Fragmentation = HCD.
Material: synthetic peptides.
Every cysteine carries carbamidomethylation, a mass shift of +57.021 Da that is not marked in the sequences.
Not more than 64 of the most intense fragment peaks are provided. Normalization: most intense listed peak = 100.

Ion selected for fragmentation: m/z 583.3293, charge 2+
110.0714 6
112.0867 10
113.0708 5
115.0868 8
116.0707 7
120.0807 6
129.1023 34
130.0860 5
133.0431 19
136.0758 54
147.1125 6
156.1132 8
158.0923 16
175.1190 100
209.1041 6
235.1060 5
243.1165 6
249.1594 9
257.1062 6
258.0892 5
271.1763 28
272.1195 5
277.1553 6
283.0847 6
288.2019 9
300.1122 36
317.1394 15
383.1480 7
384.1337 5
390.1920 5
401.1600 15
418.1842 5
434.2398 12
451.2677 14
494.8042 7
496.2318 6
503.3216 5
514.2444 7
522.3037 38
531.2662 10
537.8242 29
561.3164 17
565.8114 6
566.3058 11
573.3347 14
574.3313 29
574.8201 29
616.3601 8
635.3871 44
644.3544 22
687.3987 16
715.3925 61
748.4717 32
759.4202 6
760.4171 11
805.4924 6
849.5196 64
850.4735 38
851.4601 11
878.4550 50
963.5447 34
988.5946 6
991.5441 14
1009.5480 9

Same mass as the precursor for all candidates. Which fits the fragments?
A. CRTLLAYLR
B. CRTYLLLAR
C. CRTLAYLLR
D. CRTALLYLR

Chosen: A (CRTLLAYLR). A count of matched b and y ions gives 14 for A, 7 for B, 11 for C and 11 for D.

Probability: 99%
Fragment matches:
m/z 112.0867: imm R-NH3
m/z 133.0431: a(1)
m/z 136.0758: imm Y
m/z 158.0923: y(1)-NH3
m/z 175.1190: y(1)
m/z 235.1060: internal AY
m/z 249.1594: internal YL-CO
m/z 271.1763: y(2)-NH3
m/z 277.1553: internal YL
m/z 288.2019: y(2)
m/z 300.1122: b(2)-NH3
m/z 317.1394: b(2)
m/z 390.1920: a(3)
m/z 401.1600: b(3)-NH3
m/z 418.1842: b(3)
m/z 434.2398: y(3)-NH3
m/z 451.2677: y(3)
m/z 494.8042: y(8)-NH3^2+
m/z 514.2444: b(4)-NH3
m/z 522.3037: y(4)
m/z 531.2662: b(4)
m/z 574.8201: prec-NH3^2+
m/z 616.3601: a(5)
m/z 635.3871: y(5)
m/z 644.3544: b(5)
m/z 687.3987: a(6)
m/z 715.3925: b(6)
m/z 748.4717: y(6)
m/z 849.5196: y(7)
m/z 878.4550: b(7)
m/z 963.5447: a(8)
m/z 988.5946: y(8)-NH3
m/z 991.5441: b(8)